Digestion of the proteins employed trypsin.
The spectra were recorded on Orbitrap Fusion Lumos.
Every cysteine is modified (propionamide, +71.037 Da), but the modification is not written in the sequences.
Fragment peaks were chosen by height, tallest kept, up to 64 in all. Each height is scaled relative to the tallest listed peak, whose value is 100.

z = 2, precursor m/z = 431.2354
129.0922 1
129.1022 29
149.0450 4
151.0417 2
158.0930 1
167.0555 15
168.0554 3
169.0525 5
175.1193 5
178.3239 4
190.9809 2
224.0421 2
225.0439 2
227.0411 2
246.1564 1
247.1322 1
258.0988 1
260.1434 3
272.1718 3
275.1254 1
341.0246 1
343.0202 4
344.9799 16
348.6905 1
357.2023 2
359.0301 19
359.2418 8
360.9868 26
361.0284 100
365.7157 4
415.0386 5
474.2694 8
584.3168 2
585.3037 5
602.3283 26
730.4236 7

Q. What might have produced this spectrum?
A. MKQDLAR
P(correct): 99%

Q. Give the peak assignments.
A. 602.33 [y5]; 474.27 [y4]; 359.24 [y3]; 730.42 [y6]; 175.12 [y1]; 585.30 [y5-NH3]; 365.72 [y6++]; 260.14 [b2]; 584.32 [y5-H2O]; 357.20 [y6-NH3++]; 246.16 [y2]; 158.09 [y1-NH3]

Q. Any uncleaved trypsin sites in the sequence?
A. 1, after K2.

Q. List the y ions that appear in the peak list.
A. y1, y2, y3, y4, y5 and y6.

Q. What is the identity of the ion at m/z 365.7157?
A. m/z 365.7157, ion y6++, the last 6 residues (KQDLAR), charge 2+.

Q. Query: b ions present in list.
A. b2.